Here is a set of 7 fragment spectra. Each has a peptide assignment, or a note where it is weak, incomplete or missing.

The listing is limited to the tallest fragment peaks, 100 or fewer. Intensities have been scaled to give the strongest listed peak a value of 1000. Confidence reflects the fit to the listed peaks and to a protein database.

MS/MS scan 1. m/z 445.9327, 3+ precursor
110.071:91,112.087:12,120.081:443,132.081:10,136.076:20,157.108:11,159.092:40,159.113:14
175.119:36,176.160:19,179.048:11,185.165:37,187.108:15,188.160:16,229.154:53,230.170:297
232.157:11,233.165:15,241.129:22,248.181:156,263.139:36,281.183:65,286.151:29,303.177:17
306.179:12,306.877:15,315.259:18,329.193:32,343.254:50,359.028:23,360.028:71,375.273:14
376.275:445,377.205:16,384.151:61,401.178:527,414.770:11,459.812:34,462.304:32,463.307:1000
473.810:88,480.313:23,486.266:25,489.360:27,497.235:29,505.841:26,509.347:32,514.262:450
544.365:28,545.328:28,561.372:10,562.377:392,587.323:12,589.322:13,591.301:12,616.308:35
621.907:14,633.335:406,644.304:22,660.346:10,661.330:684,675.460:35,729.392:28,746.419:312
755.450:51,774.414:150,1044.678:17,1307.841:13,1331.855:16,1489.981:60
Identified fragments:
- 376.275: y1
- 463.307: y2
- 232.157: y2^2+
- 562.377: y3
- 675.460: y4
- 286.151: b2
- 401.178: b3
- 514.262: b4
- 661.330: b5
- 774.414: b6
- 544.365: y3-H2O
- 384.151: b3-NH3
- 497.235: b4-NH3
- 644.304: b5-NH3
- 486.266: a4
- 633.335: a5
- 746.419: a6
- 159.113: internal-VS-CO
- 187.108: internal-VS
- 112.087: imm. R-NH3
- 120.081: imm. F
- 230.170: cleaved tag
First choice: REDLFIVSK[TMT6plex]
ID confidence: confident, 99%
Not ruled out: none

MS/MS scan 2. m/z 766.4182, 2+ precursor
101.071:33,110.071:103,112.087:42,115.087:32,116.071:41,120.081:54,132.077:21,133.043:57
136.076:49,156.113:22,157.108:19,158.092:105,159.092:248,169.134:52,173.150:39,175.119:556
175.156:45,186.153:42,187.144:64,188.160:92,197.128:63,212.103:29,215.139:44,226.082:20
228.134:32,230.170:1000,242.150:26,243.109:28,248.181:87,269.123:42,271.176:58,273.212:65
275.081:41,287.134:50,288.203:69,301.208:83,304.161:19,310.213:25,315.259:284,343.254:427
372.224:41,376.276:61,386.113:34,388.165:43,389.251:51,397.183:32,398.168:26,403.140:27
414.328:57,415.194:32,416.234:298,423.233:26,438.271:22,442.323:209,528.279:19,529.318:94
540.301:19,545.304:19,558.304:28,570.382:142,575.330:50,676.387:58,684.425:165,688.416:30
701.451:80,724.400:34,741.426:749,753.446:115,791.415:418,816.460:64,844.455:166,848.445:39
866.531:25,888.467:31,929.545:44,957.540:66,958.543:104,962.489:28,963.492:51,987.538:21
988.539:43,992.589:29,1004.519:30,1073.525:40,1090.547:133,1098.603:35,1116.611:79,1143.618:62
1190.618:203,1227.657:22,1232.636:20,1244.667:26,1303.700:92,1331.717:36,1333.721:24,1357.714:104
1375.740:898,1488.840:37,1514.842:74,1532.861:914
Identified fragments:
- 175.119: y1
- 304.161: y2
- 545.304: y4
- 741.426: y6
- 1116.611: y9
- 301.208: b1
- 416.234: b2
- 529.318: b3
- 676.387: b4
- 791.415: b5
- 888.467: b6
- 987.538: b7
- 1357.714: b10
- 157.108: y1-H2O
- 158.092: y1-NH3
- 287.134: y2-NH3
- 415.194: y3-NH3
- 528.279: y4-NH3
- 724.400: y6-NH3
- 1098.603: y9-H2O
- 273.212: a1
- 310.213: internal-PVI
- 438.271: internal-PVIQ
- 101.071: imm. Q
- 112.087: imm. R-NH3
- 120.081: imm. F
- 230.170: cleaved tag
First choice: [TMT6plex]-ADLFDPVIQER
ID confidence: confident, 99%
Not ruled out: none

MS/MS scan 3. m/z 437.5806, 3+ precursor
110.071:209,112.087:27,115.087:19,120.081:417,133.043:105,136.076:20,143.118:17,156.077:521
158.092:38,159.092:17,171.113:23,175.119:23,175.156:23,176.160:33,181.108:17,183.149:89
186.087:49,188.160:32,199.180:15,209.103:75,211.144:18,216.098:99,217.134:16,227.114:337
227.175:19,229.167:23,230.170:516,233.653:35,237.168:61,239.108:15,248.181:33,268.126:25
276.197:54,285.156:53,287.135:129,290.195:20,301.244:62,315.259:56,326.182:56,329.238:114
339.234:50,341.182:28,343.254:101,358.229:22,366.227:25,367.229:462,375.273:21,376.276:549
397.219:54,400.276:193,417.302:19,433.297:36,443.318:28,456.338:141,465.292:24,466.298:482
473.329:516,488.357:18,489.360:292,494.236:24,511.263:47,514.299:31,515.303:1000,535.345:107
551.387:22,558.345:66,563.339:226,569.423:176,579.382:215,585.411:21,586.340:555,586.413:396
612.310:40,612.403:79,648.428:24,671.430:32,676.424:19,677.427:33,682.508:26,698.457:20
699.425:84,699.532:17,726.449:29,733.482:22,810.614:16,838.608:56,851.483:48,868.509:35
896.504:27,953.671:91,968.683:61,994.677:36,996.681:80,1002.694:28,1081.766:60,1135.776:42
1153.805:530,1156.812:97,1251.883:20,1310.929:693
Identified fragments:
- 156.077: y1
- 227.114: y2
- 326.182: y3
- 397.219: y4
- 511.263: y5
- 612.310: y6
- 329.238: b1
- 400.276: b2
- 515.303: b3
- 586.340: b4
- 699.425: b5
- 209.103: y2-H2O
- 494.236: y5-NH3
- 896.504: b7-H2O
- 301.244: a1
- 558.345: a4
- 671.430: a5
- 285.156: internal-NAV
- 287.135: internal-TNA
- 110.071: imm. H
- 230.170: cleaved tag
First choice: [TMT6plex]-VADALTNAVAH
ID confidence: confident, 99%
Not ruled out: none

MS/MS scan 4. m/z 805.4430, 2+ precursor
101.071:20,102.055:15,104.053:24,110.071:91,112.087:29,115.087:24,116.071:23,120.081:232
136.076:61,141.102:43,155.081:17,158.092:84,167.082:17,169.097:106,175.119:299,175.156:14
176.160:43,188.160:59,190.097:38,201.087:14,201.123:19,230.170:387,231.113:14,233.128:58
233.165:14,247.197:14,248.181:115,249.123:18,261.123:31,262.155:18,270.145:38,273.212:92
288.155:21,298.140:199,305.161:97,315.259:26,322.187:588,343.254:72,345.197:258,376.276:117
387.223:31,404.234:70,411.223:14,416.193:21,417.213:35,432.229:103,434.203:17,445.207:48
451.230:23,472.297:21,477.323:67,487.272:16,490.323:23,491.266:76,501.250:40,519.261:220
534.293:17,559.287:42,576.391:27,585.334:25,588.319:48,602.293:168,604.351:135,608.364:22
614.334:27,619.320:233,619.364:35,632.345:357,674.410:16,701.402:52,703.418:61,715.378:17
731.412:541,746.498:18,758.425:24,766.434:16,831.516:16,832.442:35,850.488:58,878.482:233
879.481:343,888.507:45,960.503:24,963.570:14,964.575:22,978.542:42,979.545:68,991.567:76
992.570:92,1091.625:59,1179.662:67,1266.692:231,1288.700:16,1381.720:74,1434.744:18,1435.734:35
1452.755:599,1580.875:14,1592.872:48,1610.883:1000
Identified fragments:
- 175.119: y1
- 322.187: y2
- 451.230: y3
- 619.320: y5
- 879.481: y7
- 978.542: y8
- 1091.625: y9
- 345.197: b1
- 432.229: b2
- 519.261: b3
- 632.345: b4
- 731.412: b5
- 878.482: b6
- 991.567: b7
- 1288.700: b10
- 158.092: y1-NH3
- 305.161: y2-NH3
- 434.203: y3-NH3
- 602.293: y5-NH3
- 715.378: y6-NH3
- 501.250: b3-H2O
- 614.334: b4-H2O
- 404.234: a2
- 491.266: a3
- 604.351: a4
- 703.418: a5
- 850.488: a6
- 963.570: a7
- 141.102: internal-PA-CO
- 169.097: internal-PA
- 201.087: internal-AE
- 201.123: internal-SL
- 270.145: internal-SSL-H2O
- 288.155: internal-SSL
- 298.140: internal-PAE
- 387.223: internal-SSLV
- 411.223: internal-IPAE
- 445.207: internal-PAEF
- 102.055: imm. E
- 112.087: imm. R-NH3
- 120.081: imm. F
- 230.170: cleaved tag
- 992.570: b7 isotope
First choice: [TMT6plex]-DSSLVFIPAEFR
ID confidence: confident, 99%
Not ruled out: none

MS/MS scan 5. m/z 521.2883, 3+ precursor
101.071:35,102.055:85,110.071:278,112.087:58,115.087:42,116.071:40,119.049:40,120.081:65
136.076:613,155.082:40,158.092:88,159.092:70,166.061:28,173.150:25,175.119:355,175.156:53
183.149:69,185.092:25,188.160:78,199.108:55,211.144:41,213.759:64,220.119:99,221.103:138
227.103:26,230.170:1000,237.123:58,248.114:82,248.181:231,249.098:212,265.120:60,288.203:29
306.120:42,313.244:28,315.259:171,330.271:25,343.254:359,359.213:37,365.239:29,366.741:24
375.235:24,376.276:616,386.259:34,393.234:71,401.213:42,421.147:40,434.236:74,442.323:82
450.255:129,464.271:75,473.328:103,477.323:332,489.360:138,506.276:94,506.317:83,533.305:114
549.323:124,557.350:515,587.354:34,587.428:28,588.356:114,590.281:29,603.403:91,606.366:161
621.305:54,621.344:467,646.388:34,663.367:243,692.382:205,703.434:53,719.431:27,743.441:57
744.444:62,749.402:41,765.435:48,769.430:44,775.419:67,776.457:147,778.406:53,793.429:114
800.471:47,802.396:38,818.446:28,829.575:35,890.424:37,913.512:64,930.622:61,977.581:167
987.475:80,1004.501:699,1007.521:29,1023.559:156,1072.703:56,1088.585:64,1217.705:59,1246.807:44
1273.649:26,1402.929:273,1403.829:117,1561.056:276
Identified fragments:
- 376.276: y1
- 477.323: y2
- 606.366: y3
- 769.430: y4
- 343.254: b1
- 506.317: b2
- 621.344: b3
- 692.382: b4
- 793.429: b5
- 588.356: y3-H2O
- 775.419: b5-H2O
- 315.259: a1
- 765.435: a5
- 102.055: imm. E
- 136.076: imm. Y
- 230.170: cleaved tag
First choice: [TMT6plex]-LYDATYETK[TMT6plex]
ID confidence: confident, 99%
Not ruled out: none

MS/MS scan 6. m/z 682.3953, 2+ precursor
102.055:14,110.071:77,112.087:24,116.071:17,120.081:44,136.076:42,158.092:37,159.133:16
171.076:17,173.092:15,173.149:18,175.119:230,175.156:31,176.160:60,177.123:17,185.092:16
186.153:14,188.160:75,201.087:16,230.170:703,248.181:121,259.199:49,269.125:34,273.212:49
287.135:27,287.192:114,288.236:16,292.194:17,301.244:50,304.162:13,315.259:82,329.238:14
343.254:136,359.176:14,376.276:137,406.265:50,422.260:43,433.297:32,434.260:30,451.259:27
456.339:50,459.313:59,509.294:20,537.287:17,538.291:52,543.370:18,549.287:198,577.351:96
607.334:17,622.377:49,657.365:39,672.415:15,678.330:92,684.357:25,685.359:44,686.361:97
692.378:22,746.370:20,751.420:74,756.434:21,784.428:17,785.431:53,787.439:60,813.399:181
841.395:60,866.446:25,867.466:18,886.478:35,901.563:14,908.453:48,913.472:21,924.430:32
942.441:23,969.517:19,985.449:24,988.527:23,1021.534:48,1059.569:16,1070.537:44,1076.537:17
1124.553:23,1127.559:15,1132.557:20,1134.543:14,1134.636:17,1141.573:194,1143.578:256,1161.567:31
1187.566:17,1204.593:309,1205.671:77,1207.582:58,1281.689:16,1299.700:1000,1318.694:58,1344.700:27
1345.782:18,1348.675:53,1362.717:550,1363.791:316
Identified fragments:
- 376.276: y1
- 433.297: y2
- 577.351: y4
- 692.378: y5
- 908.453: y7
- 1021.534: y8
- 343.254: b1
- 456.339: b2
- 543.370: b3
- 672.415: b4
- 787.439: b5
- 315.259: a1
- 1363.791: p
- 102.055: imm. E
- 230.170: cleaved tag
First choice: [TMT6plex]-LLSEDGSGK[TMT6plex]
ID confidence: likely, 80%
Not ruled out: none

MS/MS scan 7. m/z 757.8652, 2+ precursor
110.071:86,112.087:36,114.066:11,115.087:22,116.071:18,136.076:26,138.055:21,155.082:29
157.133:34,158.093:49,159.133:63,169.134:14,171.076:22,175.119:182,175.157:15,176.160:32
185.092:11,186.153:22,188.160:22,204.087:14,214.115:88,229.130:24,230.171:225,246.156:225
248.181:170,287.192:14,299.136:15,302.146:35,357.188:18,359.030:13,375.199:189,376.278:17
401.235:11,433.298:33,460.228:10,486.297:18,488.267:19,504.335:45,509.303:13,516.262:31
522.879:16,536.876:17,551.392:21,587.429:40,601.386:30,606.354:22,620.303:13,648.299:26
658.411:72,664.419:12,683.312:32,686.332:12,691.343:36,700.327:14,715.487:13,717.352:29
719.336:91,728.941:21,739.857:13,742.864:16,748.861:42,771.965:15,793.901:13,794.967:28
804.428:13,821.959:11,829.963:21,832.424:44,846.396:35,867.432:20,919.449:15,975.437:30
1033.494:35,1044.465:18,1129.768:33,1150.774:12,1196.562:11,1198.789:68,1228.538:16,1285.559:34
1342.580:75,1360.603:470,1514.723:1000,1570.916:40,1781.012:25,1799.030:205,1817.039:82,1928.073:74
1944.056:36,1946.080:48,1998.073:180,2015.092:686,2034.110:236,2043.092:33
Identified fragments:
- 175.119: y1
- 683.312: y7
- 867.432: y9
- 1228.538: y13
- 287.192: b1
- 401.235: b3
- 488.267: b4
- 648.299: b5
- 719.336: b6
- 832.424: b7
- 919.449: b8
- 1033.494: b10
- 1196.562: b11
- 158.093: y1-NH3
- 302.146: y3-NH3
- 620.303: a5
- 691.343: a6
- 804.428: a7
- 748.861: p-H2O^2+
- 1514.723: p
- 112.087: imm. R-NH3
- 136.076: imm. Y
- 230.171: cleaved tag
First choice: [TMT6plex]-GGGSC[Carbamidomethyl]AISGGYGSR
ID confidence: probable, 90%
Not ruled out: none

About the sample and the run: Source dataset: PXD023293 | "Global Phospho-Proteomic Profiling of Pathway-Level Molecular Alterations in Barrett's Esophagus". Origin (species): Homo sapiens. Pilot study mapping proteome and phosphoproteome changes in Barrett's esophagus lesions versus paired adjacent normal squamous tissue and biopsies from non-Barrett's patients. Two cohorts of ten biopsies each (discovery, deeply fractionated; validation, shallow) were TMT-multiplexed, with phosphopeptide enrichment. Proteolytic enzyme: trypsin. Instrument = Q Exactive HF-X. Fragment m/z values are singly charged equivalents where a charge could be assigned, and as recorded otherwise.